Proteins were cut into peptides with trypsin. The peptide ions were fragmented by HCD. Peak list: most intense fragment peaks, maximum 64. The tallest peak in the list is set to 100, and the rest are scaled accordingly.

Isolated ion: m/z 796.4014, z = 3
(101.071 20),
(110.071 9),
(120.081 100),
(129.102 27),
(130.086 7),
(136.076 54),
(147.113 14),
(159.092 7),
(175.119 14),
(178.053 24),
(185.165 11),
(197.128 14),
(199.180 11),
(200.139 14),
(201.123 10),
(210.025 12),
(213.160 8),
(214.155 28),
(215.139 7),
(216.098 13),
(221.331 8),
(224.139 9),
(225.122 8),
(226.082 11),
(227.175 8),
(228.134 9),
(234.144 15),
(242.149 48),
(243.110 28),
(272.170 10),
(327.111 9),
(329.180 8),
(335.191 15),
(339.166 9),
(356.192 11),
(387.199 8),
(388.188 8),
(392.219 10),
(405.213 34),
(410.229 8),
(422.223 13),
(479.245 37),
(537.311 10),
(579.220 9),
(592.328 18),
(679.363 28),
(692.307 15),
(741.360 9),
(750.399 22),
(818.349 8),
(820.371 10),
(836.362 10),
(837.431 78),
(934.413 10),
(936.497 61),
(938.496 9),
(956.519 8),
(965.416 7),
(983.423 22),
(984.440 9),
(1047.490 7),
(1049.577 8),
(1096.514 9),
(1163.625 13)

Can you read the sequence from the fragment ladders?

The precursor appears at m/z 796.4014 with charge 3+; its neutral mass is 2386.182 Da.

y ladder from the C-terminus, baseline water + proton = 19.018:
y1 147.113: +128.095 = K
y2 234.144: +87.031 = S
y3 335.191: +101.047 = T
y4 422.223: +87.032 = S
y5 479.245: +57.022 = G
y6 592.328: +113.083 = L/I
y7 679.363: +87.035 = S
y8 750.399: +71.036 = A
y9 837.431: +87.032 = S
y10 936.497: +99.066 = V
y11 1049.577: +113.080 = L/I
y12 1163.625: +114.048 = N
What is left from the last y ion to MH+: 1223.56 = an unresolved gap

Here is the b series, read from the N-terminus and starting from a proton (1.007):
b2 242.149: +241.142 = possibly L/I + Q (order not shown)
b3 405.213: +163.064 = Y
b ion 836.362: +431.149 = an unresolved gap
b ion 983.423: +147.061 = F
b ion 1096.514: +113.091 = L/I

From b 1096.514, y 1163.625 and the neutral mass: 128.06 = Q

Together the steps give [241.142 Da]Y[431.149 Da]FLQNLVSASLGSTSK, with each open stretch written as its mass. L is written for L/I.

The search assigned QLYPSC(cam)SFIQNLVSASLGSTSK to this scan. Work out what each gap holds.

QL accounts for the 241.142 gap (calc. 241.143).
PSC(cam)S accounts for the 431.149 gap (calc. 431.147).
Its calculated mass is 2386.184 Da, and the precursor gives 2386.182.

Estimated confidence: 0.99
What each peak is:
- y1+ +K, 147.113
- y2+ +S, 234.144
- y3+ +T, 335.191
- y4+ +S, 422.223
- y5+ +G, 479.245
- y6+ +L, 592.328
- y7+ +S, 679.363
- y8+ +A, 750.399
- y9+ +S, 837.431
- y10+ +V, 936.497
- y11+ +L, 1049.577
- y12+ +N, 1163.625
- b2+ +QL, 242.149
- b3+ +Y, 405.213
- b7+, 836.362
- b8+ +F, 983.423
- b9+ +I, 1096.514
- y1-H2O+, 129.102
- y1-NH3+, 130.086
- y3-H2O++, 159.092
- b2-H2O+, 224.139
- b2-NH3+, 225.122
- b3-H2O+, 387.199
- b3-NH3+, 388.188
- b7-H2O+, 818.349
- b8-H2O+, 965.416
- a1+, 101.071
- a2+, 214.155
- internal LV-CO, 185.165
- internal NL-CO, 200.139
- internal SL, 201.123
- internal LV, 213.160
- internal NL, 228.134
- internal QN, 243.110
- internal ASLG, 329.180
- internal IQN, 356.192
- internal PSC(cam)SF, 579.220
- internal PSC(cam)SFI, 692.307
- imm. F, 120.081
- imm. Y, 136.076